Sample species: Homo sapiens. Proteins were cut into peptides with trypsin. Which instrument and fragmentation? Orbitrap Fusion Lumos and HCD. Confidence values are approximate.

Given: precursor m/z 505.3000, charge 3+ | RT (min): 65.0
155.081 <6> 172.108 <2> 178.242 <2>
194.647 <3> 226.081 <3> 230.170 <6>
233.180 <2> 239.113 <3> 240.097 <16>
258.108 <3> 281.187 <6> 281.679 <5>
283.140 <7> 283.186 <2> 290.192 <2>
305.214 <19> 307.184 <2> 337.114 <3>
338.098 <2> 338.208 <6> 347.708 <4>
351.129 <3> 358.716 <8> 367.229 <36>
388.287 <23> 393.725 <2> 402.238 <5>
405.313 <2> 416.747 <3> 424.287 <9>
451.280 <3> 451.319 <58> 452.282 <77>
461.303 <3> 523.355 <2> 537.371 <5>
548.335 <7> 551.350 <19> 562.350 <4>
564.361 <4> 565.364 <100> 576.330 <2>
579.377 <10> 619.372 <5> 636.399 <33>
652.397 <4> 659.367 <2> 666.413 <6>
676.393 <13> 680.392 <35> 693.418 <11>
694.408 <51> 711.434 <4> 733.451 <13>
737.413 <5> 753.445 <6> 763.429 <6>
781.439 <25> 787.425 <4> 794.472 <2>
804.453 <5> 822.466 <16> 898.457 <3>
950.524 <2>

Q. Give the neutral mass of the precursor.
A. 1512.878 Da, the result of (m/z minus 1.00728) times 3.

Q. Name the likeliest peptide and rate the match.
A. (+304.21)-FVETPGQK(+304.21)
Match confidence: very strong

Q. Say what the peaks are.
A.
y1	451.319
y2	579.377
y2^2	290.192
y3	636.399
y4	733.451
y4^2	367.229
b1	452.282
b2	551.350
b3	680.392
b4	781.439
y2-NH3	562.350
y2-NH3^2	281.679
y3-NH3	619.372
y4-NH3^2	358.716
b4-H2O	763.429
a1	424.287
a2	523.355
a3	652.397
a4	753.445
int. PG	155.081
int. PGQ	283.140
intact tag	305.214